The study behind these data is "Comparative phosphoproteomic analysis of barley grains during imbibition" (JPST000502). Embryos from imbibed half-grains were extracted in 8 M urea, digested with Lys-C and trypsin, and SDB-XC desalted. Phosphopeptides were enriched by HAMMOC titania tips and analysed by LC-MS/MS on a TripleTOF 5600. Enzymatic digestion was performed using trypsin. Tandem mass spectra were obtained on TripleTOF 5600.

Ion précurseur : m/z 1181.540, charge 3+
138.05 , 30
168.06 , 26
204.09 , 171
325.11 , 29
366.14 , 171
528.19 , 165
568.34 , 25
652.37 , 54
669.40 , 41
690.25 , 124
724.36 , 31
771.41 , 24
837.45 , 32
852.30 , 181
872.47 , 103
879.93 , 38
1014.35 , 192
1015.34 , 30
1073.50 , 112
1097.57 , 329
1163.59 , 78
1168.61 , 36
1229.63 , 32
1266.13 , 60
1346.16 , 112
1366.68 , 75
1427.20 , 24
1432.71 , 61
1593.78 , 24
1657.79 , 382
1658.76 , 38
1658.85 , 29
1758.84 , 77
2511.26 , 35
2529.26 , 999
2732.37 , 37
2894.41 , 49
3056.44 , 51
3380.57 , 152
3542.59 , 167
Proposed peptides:
1. VAVAN[+1216.4229]ITPGSM[+15.9949]TAPYLNTQSFK, probability 90%
Modified residues: an N-glycan of composition HexNAc2Hex5 on N5 and oxidation on M11
Calculated monoisotopic mass: 3541.5903 Da
Precursor neutral mass: 3541.598 Da
Order taken from the database: V1-I6, P8-T12, P14-Y15, N17-K22
Peak identities: {"oxonium HexNAc fragment": 138.05, "oxonium HexNAc-2H2O": 168.06, "oxonium HexNAc": 204.09, "oxonium HexHexNAc": 366.14, "oxonium Hex2HexNAc": 528.19, "b6": 568.34, "b7-NH3": 652.37, "b7": 669.40, "y6": 724.36, "y7": 837.45, "y16++": 879.93, "Y5+++": 1073.50, "y9": 1097.57, "Y0++": 1163.59, "y10": 1168.61, "b13": 1229.63, "Y2++": 1366.68, "y15": 1657.79, "y16": 1758.84, "Y1": 2529.26, "Y2": 2732.37, "Y3": 2894.41, "Y4": 3056.44}